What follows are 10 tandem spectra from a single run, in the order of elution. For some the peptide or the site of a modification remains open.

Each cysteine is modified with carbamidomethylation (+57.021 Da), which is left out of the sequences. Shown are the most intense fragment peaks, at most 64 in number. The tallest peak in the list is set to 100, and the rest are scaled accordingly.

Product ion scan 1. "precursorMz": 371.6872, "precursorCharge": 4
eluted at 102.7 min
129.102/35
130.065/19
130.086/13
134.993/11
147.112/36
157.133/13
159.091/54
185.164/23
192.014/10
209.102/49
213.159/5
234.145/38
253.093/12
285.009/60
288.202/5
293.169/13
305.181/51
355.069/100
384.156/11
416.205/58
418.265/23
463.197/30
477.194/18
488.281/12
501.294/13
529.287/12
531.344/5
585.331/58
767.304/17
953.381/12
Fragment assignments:
129.102  y1-H2O
130.086  y1-NH3
147.112  y1
159.091  immonium W
234.145  y2
253.093  b2
305.181  y3
384.156  b7(2+)
418.265  y4
477.194  b8(2+)
531.344  y5
767.304  b7
953.381  b8
Sequences that fit:
1. DHGDRDAWILASK [0.99]
Theoretical neutral mass: 1482.7215 Da
Intensity explained: 40%
Bond coverage: 7 of 12
Probably co-isolated: RMQLPAELR, charge 3, m/z 371.88; its peaks: y2 288.202, b3 416.205, y4 488.281, b4 529.287, y5 585.331

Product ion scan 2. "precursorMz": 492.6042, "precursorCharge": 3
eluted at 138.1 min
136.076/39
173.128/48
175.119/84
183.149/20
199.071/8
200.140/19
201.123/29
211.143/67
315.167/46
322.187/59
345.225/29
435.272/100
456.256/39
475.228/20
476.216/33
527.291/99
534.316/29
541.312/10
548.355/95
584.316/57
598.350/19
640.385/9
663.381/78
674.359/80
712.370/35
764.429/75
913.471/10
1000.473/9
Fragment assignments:
175.119  y1
322.187  y2
435.272  y3
456.256  b4
527.291  b5
548.355  y4
584.316  b6
663.381  y5
712.370  b7
764.429  y6
Sequences that fit:
1. ARDLAGQTDLLFR [0.99]
Theoretical neutral mass: 1474.7892 Da
Intensity explained: 58%
Bond coverage: 9 of 12

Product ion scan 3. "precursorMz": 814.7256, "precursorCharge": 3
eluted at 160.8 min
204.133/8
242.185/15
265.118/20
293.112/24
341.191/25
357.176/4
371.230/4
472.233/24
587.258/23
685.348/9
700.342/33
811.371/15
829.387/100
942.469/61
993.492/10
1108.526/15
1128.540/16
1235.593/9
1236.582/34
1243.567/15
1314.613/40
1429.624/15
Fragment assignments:
204.133  y2
242.185  b2
341.191  y3
357.176  internal-GADI
371.230  b3
472.233  y4
587.258  y5
685.348  b7
700.342  y6
811.371  y7-H2O
829.387  y7
942.469  y8
1128.540  y9
1243.567  y10
1314.613  b13
1429.624  y12
Sequences that fit:
1. LKEAGADINTGEDWIELDMHGK [0.99]
Theoretical neutral mass: 2441.1533 Da
Intensity explained: 79%
Bond coverage: 13 of 21

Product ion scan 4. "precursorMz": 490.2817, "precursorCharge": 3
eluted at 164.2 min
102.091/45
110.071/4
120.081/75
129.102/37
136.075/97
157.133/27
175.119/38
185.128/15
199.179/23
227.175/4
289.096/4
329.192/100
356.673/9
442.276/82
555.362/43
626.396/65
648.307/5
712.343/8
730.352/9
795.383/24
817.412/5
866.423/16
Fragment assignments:
157.133  internal-LA-CO
175.119  y1
185.128  internal-LA
199.179  a2
227.175  b2
289.096  internal-CQ
329.192  y3
442.276  y4
555.362  y5
626.396  y6
712.343  b6-H2O
730.352  b6
Sequences that fit:
1. LLCQQSLALLGPR [0.99]
Theoretical neutral mass: 1467.8232 Da
Intensity explained: 57%
Bond coverage: 7 of 12

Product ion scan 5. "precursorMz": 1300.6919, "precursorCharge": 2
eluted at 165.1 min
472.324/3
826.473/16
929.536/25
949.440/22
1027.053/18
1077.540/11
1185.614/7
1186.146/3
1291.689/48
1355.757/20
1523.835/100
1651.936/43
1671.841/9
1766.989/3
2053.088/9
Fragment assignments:
472.324  y4
826.473  y15(2+)
929.536  y8
949.440  b10
1027.053  y20(2+)
1077.540  b11
1185.614  y23(2+)
1291.689  precursor-H2O(2+)
1355.757  y12
1523.835  y14
1651.936  y15
1671.841  b17
1766.989  y16
2053.088  y20
Sequences that fit:
1. VMGFIGGTADKPAPITDKEAEAILR [0.90]
Theoretical neutral mass: 2599.3680 Da
Intensity explained: 99%
Bond coverage: 8 of 24

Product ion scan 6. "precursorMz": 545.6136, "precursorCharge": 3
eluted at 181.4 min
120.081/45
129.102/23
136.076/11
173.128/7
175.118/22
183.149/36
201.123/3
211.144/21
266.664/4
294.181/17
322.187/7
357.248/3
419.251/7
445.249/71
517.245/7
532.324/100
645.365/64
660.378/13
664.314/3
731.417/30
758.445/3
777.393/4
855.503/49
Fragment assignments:
120.081  immonium F
175.118  y1
183.149  internal-PI-CO
211.144  internal-PI
266.664  y4(2+)
322.187  y2
532.324  y4
645.365  y11(2+)
660.378  y5
731.417  y6
Sequences that fit:
1. SGNSWSATLAQPIFR [0.90]
Theoretical neutral mass: 1633.8213 Da
Intensity explained: 62%
Bond coverage: 6 of 14
Probably co-isolated: MASQVFIPLTVGGGVR, charge 3, m/z 544.64; its peaks: y5 445.249, b5 517.245, b6 664.314, y8 758.445, b7 777.393, y9 855.503

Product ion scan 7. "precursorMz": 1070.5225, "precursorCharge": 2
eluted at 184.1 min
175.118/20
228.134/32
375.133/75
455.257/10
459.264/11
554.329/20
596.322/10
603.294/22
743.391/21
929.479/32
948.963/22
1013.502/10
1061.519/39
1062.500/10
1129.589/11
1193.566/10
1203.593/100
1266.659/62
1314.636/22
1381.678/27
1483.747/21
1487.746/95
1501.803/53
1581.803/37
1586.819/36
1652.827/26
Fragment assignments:
175.118  y1
228.134  internal-NL
375.133  b3
459.264  y4
596.322  y5
743.391  y6
929.479  y7
1061.519  precursor-H2O(2+)
1129.589  y9
1193.566  b11-H2O
1266.659  y10
1381.678  y11
1581.803  y13
1652.827  y14
Sequences that fit:
1. DMQIASLDHSLWFHGNLR [0.99]
Theoretical neutral mass: 2139.0320 Da
Intensity explained: 50%
Bond coverage: 11 of 17

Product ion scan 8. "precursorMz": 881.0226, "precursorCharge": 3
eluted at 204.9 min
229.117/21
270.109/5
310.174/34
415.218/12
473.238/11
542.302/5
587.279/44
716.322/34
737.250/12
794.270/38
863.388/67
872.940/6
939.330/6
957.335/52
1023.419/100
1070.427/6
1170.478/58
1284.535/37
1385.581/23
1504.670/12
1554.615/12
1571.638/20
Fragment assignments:
229.117  internal-ID
310.174  y2
473.238  y3
587.279  y4
716.322  y5
737.250  b7
794.270  b8
863.388  y6
939.330  b9-H2O
957.335  b9
1023.419  y7
1070.427  b10
1170.478  y8
1284.535  y9
1385.581  y10
1554.615  y12-NH3
1571.638  y12
Sequences that fit:
1. FDCGGAEGYIDATNFCFENYYK [0.99]
Theoretical neutral mass: 2640.0573 Da
Intensity explained: 93%
Bond coverage: 13 of 21

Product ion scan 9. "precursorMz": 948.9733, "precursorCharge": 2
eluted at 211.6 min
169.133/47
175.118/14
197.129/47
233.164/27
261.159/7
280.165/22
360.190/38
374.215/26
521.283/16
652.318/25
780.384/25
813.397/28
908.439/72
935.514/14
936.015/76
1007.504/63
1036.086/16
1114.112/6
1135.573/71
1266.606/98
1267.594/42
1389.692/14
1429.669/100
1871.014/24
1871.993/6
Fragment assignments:
169.133  internal-PV-CO
175.118  y1
197.129  internal-PV
360.190  internal-PVY
374.215  y3
521.283  y4
652.318  y5
780.384  y6
813.397  y13(2+)
908.439  y7
1007.504  y8
1135.573  y9
1266.606  y10
1429.669  y11
Sequences that fit:
1. LGTPVYMQVQQMFAQR [0.99]
Theoretical neutral mass: 1895.9386 Da
Intensity explained: 73%
Bond coverage: 11 of 15

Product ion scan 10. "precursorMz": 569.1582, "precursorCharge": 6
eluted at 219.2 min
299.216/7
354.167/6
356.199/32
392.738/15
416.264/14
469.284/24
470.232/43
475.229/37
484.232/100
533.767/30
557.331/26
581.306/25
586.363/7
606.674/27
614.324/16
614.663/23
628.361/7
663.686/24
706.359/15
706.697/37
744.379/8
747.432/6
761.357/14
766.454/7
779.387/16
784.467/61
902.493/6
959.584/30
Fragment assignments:
392.738  y7(2+)
416.264  y3
557.331  b10(2+)
586.363  y5
747.432  b6
766.454  y7-H2O
784.467  y7
902.493  b17(2+)
959.584  b8
Sequences that fit:
1. IVFLHHVLPGPASQSYGLAVAQLAGVPTAVIQR [0.60]

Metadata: Species sampled: Pseudomonas putida KT2440. Sample details: strain: PaW85 (KT2440 isogenic); material: whole cells; genotype: truA deletion; medium: M9 glucose + casamino acids; time: mid-log phase. Enzyme used for proteolysis: trypsin. What were the spectra measured on? LTQ Orbitrap XL.